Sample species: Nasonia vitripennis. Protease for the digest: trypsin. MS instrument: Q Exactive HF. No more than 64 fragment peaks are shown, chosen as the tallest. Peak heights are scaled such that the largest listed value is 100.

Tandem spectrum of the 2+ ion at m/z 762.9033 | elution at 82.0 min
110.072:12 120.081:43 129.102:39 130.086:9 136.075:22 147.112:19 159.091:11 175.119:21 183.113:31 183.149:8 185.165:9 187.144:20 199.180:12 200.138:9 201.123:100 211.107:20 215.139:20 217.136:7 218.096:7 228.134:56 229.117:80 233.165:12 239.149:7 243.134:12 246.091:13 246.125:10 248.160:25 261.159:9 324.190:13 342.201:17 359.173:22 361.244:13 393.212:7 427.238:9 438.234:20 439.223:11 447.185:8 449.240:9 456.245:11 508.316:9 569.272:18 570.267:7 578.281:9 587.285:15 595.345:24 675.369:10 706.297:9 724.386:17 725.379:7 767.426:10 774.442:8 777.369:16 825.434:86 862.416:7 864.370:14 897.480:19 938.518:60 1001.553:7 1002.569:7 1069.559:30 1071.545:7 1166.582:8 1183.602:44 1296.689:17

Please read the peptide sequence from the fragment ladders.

The precursor m/z of 762.9033 at charge 2+ translates to a neutral mass of 1523.792 Da.

y ions, from the C-terminus, starting at water plus a proton (19.018):
y1 147.112: +128.094 = K
y2 248.160: +101.048 = T
y3 361.244: +113.084 = L/I
y4 508.316: +147.072 = F
y5 595.345: +87.029 = S
y6 724.386: +129.041 = E
y7 825.434: +101.048 = T
y8 938.518: +113.084 = L/I
y9 1069.559: +131.041 = M
y10 1183.602: +114.043 = N
y11 1296.689: +113.087 = L/I
Interval from the last y ion to the full peptide (MH+): 228.11 = possibly D + L/I, or E + V, or M + P (order not shown)

b series read N-terminus first; origin at a proton (1.007):
b2 229.117: +228.110 = possibly D + L/I, or E + V, or M + P (order not shown)
b3 342.201: +113.084 = L/I
b4 456.245: +114.044 = N
b5 587.285: +131.040 = M

Together the steps give {228.110}LNMLTESFLTK, with each open stretch written as its mass. L stands for leucine or isoleucine, which have the same mass.

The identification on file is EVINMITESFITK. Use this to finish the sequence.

The gap of 228.110 is EV, calculated 228.111.
The whole peptide comes to 1523.791 Da, against 1523.792 measured.

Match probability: 0.99
Assigned peaks: {"immonium F": 120.081, "y1-H2O": 129.102, "y1-NH3": 130.086, "y1": 147.112, "internal IT-CO": 187.144, "internal IN-CO": 200.138, "a2": 201.123, "b2-H2O": 211.107, "internal IT": 215.139, "internal NM-CO": 218.096, "internal IN": 228.134, "b2": 229.117, "internal FI-CO": 233.165, "internal NM": 246.091, "y2": 248.160, "internal FI": 261.159, "b3-H2O": 324.190, "b3": 342.201, "internal INM": 359.173, "y3": 361.244, "b4-H2O": 438.234, "internal SFIT": 449.240, "b4": 456.245, "y4": 508.316, "b5-H2O": 569.272, "b5": 587.285, "y5": 595.345, "y6": 724.386, "y7": 825.434, "y8": 938.518, "y9": 1069.559, "y10-NH3": 1166.582, "y10": 1183.602, "y11": 1296.689}